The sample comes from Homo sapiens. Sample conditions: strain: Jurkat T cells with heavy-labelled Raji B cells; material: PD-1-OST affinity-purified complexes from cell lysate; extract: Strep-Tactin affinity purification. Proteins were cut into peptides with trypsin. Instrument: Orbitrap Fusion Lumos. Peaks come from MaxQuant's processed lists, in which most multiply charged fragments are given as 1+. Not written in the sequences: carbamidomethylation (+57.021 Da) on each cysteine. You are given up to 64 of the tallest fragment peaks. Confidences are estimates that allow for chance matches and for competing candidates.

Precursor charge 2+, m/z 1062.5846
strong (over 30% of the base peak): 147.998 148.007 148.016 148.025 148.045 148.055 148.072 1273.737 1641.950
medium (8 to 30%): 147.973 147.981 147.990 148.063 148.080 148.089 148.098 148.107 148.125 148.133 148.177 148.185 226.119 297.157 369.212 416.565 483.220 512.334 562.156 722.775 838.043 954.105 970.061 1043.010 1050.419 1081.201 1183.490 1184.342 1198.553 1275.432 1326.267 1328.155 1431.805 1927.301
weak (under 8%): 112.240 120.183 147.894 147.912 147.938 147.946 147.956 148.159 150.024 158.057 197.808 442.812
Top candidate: GEPGAAPLSAPAFSLVFPFLK[Label:13C(6)15N(2)] (confidence 0.60) / something unlisted (confidence 0.40)
What each peak is:
m/z 483.220: b6
m/z 512.334: y4
m/z 1273.737: y11
m/z 1431.805: y13
m/z 1641.950: y15